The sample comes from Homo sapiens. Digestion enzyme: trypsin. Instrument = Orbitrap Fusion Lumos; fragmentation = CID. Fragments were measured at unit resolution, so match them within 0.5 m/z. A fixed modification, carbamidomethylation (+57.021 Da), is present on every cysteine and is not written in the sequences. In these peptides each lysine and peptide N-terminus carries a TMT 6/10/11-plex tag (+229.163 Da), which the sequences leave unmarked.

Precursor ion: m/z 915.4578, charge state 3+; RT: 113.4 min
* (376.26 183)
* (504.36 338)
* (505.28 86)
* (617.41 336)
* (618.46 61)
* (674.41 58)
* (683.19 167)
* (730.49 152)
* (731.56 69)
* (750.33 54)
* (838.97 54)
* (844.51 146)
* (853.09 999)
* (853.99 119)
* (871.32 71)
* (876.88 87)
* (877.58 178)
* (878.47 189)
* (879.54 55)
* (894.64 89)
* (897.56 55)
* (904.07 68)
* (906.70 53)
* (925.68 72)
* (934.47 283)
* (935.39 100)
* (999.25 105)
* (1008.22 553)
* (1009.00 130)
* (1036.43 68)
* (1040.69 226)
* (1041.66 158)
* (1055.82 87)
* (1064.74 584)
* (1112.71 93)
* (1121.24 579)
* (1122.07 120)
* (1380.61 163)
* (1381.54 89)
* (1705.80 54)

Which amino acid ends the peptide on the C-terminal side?
K, lysine.

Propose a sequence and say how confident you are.
DCGSTGAGTDNDPNIYFLIQK (prob. 99%)

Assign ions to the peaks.
y1 at 376.26, y2 at 504.36, y3 at 617.41, y3 M+1 at 618.46, y9^2 at 683.19, y4 at 730.49, b5 at 750.33, b15^2 at 853.09, y5 at 877.58, b7 at 878.47, b7 M+1 at 879.54, b16^2 or y14^2 at 934.47, b17^2 at 1008.22, b9 at 1036.43, y6 at 1040.69, y6 M+1 at 1041.66, b18^2 at 1064.74, b19^2 at 1121.24, b12 at 1380.61, b12 M+1 at 1381.54

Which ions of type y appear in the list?
y1, y2, y3, y4, y5, y6 and y9.

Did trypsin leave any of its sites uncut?
None.

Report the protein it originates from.
BEN domain-containing protein 3 (BEND3, Q5T5X7), residues 178 to 198.